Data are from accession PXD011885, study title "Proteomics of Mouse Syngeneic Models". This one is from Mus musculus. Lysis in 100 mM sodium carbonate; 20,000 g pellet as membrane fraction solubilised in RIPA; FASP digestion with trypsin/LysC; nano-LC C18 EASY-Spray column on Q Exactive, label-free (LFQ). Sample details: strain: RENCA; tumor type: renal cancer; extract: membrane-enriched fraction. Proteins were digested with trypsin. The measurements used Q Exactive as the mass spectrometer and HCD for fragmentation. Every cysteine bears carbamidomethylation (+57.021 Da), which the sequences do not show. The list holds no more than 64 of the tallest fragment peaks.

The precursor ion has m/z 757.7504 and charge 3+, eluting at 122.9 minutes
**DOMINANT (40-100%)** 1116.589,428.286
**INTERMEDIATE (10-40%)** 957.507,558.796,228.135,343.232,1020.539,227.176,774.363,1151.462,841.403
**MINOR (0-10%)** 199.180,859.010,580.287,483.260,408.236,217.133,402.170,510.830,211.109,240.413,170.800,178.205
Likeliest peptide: LLAEFPATGGVVPSWQFQPVK (confidence 0.60)
Observed mass: 2270.229 Da
Identified fragments: 199.180 [a2] | 227.176 [b2] | 343.232 [y3] | 483.260 [internal PATGGV] | 558.796 [y9++] | 774.363 [internal PSWQFQ] | 957.507 [b10] | 1116.589 [y9]